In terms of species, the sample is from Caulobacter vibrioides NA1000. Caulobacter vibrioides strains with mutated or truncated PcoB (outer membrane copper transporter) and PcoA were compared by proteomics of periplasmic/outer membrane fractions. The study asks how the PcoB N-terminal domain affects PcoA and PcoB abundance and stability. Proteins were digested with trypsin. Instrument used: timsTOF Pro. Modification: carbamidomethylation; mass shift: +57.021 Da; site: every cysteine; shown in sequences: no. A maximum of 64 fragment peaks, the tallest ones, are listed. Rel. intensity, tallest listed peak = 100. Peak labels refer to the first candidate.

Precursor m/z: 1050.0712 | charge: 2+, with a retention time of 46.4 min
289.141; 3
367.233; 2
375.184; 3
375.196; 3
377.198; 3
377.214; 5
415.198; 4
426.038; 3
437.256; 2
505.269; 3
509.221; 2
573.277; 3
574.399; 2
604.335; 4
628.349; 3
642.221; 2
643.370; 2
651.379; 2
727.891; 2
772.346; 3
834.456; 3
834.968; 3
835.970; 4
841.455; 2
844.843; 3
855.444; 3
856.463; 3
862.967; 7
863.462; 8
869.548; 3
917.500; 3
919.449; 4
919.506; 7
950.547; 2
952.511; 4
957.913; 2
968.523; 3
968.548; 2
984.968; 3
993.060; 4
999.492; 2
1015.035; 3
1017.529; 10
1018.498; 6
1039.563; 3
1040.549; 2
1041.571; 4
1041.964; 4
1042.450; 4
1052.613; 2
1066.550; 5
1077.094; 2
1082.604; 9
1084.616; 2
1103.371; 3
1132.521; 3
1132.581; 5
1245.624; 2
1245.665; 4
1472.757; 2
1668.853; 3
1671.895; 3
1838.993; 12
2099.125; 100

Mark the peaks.
y3 377.214
y4 505.269
y8 863.462
y10 1017.529
y16^2+ 834.456
y17^2+ 862.967
y18^2+ 919.506
y19^2+ 993.060
b3 375.196
b6 628.349
b9 968.548
b10 1082.604
y14-NH3^2+ 727.891
b4-NH3 415.198
b9-H2O 950.547
prec-NH3^2+ 1041.571
prec 2099.125
internal LGPV 367.233
internal PVQVLN 651.379

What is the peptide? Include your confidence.
1. NFLGPVQVLNPGATVSQTTR (firm, 99%)

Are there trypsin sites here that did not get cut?
No missed cleavages.

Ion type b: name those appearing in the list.
b3, b6, b9 and b10.